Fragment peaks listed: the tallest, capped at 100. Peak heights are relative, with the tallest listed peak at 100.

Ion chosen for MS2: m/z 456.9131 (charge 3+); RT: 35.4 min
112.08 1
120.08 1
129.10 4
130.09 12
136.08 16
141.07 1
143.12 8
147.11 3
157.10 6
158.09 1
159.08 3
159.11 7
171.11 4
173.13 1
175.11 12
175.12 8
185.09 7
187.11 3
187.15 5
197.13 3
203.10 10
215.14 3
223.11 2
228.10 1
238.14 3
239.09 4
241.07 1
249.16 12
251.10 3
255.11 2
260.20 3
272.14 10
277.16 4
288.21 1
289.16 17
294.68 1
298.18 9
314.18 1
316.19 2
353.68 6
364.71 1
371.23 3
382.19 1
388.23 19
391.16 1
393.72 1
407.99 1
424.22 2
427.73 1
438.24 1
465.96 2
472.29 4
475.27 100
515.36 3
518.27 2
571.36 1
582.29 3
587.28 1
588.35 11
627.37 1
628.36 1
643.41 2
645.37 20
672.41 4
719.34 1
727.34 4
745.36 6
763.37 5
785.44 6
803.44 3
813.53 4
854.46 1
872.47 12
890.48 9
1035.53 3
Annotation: [(175.12, "y(1)"), (289.16, "y(2)"), (388.23, "y(3)"), (475.27, "y(4)"), (238.14, "y(4)(2+)"), (588.35, "y(5)"), (294.68, "y(5)(2+)"), (645.37, "y(6)"), (803.44, "y(8)"), (890.48, "y(9)"), (203.10, "b(2)"), (316.19, "b(3)"), (158.09, "y(1)-17"), (272.14, "y(2)-17"), (627.37, "y(6)-18"), (314.18, "y(6)-18(2+)"), (364.71, "y(7)-18(2+)"), (785.44, "y(8)-18"), (872.47, "y(9)-18"), (1035.53, "y(10)-18"), (518.27, "y(10)-18(2+)"), (185.09, "b(2)-18"), (298.18, "b(3)-18"), (763.37, "b(8)-18"), (175.11, "a(2)"), (141.07, "int GT-18"), (143.12, "int GL-28"), (159.08, "int GT"), (159.11, "int SV-28"), (171.11, "int GL"), (187.11, "int SV"), (187.15, "int TL-28"), (197.13, "int TL-18"), (215.14, "int TL"), (223.11, "int YS-28"), (249.16, "int LY-28"), (251.10, "int YS"), (277.16, "int LY"), (136.08, "immonium Y")]
Best candidate: TTLYSGTGLSVNR
Match confidence: very high
Lower-ranked matches: none in contention
Matched intensity: 78% | Source protein: Phosphatase and actin regulator 2 (PHACTR2, O75167) | Location: 383-395 | Protein's organism: Homo sapiens

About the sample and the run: This one is from Homo sapiens. Peptides were generated by digestion with trypsin. Precursors were fragmented using HCD.